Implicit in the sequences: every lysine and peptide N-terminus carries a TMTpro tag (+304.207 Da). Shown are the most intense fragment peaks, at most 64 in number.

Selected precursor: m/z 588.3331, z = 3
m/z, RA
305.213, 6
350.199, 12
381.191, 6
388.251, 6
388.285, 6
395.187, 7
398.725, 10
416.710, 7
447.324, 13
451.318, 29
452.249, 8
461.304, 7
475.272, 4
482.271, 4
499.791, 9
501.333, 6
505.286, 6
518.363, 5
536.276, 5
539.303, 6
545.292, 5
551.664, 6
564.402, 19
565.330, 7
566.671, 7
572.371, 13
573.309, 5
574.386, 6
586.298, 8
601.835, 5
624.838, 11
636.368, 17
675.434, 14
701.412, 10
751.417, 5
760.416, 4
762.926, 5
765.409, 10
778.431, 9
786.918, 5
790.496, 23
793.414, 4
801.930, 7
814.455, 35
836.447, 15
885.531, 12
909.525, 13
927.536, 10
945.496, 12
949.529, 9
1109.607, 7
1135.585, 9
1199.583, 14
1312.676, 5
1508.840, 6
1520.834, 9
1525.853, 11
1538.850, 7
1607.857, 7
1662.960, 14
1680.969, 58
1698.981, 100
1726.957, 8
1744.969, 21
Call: M[+15.9949]IAEAIPELK and an aluminium ion in place of three protons (+23.958 Da), position not fixed by the fragments (confidence 0.90)
Source protein: Malate dehydrogenase, mitochondrial (Mdh2, P08249)
Species: Mus musculus
Measured neutral mass: 1761.977 Da
Labelled peaks: cleaved tag (305.213); y3-H2O 2+ (350.199); y4-H2O 2+ (398.725); y1 (451.318); b1 (452.249); y6 2+ (499.791); b2-CH4SO (501.333); y2 (564.402); b2 (565.330); b3-CH4SO (572.371); b3 (636.368); b4-CH4SO (701.412); b4 (765.409); y4 (814.455); b5 (836.447); b6-CH4SO (885.531); y5-H2O (909.525); y5 (927.536); b6 (949.529); y7-H2O (1109.607); b8-CH4SO (1135.585); b8 (1199.583); b9 (1312.676)

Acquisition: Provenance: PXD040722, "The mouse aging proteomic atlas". The biological material was derived from Mus musculus. Sample conditions: strain: C57BL/6J; genotype: wild type; mixed in run: ages 6, 15, 24 and 30 months. The sample was digested using trypsin. Measured on Orbitrap Fusion Lumos.